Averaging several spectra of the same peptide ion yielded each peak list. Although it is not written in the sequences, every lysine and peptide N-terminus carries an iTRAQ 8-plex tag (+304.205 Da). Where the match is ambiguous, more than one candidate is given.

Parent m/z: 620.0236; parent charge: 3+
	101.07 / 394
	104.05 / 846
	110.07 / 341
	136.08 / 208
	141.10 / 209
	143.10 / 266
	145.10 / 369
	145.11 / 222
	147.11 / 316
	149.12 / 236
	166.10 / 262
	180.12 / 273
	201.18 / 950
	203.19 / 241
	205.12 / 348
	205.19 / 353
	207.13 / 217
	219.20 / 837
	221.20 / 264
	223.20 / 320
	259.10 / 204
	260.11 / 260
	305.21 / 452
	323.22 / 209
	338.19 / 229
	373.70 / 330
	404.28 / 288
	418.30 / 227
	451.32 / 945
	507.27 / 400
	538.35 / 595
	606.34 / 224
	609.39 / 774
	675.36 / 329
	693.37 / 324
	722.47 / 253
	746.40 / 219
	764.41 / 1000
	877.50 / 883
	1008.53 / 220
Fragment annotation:
451.32: y1 +K
538.35: y2 +S
609.39: y3 +A
722.47: y4 +L
507.27: b2 +SD
606.34: b3 +V
693.37: b4 +S
764.41: b5 +A
877.50: b6 +L
1008.53: b7 +M
675.36: b4-H2O
746.40: b5-H2O
260.11: int. MQ
101.07: immonium Q
104.05: immonium M
305.21: intact tag
Peptide: SDVSALMQLASK
Certainty: almost certain
Formula: C66[13C]14H140N20[15N]2O25S; Calculated mass: 1857.0491 Da; Matched intensity: 51%; Bond coverage: 10 of 11; Source protein: Arginine N-succinyltransferase (astA, P0AE37); Order taken from the database: S1-D2

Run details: Sample: Escherichia coli. Fragmentation method: HCD.